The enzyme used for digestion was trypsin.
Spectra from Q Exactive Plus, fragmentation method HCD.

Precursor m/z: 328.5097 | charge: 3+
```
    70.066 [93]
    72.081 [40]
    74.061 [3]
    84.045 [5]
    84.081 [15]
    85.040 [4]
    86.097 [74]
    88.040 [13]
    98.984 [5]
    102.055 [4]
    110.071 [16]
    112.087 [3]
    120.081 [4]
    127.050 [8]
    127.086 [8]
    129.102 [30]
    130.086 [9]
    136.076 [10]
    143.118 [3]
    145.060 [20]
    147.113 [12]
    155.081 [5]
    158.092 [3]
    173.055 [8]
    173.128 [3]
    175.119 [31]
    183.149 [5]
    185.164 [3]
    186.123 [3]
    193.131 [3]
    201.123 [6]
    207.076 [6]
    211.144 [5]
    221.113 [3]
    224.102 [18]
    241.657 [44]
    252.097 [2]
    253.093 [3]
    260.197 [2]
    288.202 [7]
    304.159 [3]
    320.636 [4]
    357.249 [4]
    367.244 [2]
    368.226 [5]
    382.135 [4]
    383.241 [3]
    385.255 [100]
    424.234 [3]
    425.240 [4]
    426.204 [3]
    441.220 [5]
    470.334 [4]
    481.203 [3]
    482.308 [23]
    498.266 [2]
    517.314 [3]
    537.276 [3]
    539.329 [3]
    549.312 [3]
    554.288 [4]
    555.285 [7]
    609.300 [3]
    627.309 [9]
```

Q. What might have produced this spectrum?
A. {"LSGVEDHVK": 0.99}

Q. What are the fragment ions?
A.
  147.11 y1
  74.06 y1^2
  383.24 y3
  498.27 y4
  627.31 y5
  201.12 b2
  129.10 y1-H2O
  130.09 y1-NH3
  609.30 y5-H2O
  173.13 a2
  382.14 EDH internal
  481.20 VEDH internal
  72.08 immonium V
  84.05 immonium E-H2O
  84.08 immonium K-NH3
  86.10 immonium L/I
  88.04 immonium D
  102.06 immonium E
  110.07 immonium H

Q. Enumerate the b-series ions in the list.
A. b2.